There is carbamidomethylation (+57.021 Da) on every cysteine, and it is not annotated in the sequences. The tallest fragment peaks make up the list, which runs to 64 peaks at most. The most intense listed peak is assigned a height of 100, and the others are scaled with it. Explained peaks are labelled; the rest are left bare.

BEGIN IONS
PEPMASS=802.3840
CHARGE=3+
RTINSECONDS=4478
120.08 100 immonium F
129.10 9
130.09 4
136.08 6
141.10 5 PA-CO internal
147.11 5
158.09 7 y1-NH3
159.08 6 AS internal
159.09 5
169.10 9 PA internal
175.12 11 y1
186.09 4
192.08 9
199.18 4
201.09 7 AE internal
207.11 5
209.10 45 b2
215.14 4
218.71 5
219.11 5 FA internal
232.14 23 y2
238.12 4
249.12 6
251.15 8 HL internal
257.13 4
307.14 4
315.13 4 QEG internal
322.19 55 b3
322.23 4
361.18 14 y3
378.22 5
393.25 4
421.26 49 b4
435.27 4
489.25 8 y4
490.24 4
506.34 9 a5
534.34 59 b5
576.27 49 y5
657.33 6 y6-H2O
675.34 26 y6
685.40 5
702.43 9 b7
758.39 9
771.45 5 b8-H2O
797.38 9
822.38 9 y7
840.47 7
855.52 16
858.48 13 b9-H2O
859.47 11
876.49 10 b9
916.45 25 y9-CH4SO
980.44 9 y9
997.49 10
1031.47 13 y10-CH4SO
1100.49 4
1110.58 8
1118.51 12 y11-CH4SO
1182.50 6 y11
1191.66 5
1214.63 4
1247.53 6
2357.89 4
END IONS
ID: AHLVLPASSFAESDGTM[+15.9949]VSQEGR
Estimated confidence: 0.99
PTMs: oxidation on M17; Mass error: -1.1 ppm; Matched intensity: 76%; Cleavages seen: 15 of 22; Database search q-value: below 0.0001; Organism: Proteus mirabilis; Order not shown by the fragments: A1-H2, P6-A7, F10-E12, S13-D14, G15-T16

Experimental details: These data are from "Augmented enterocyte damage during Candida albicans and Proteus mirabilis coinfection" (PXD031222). The study covers Candida albicans and Proteus mirabilis HI4320. The protease used was trypsin. Instrument used: Q Exactive HF.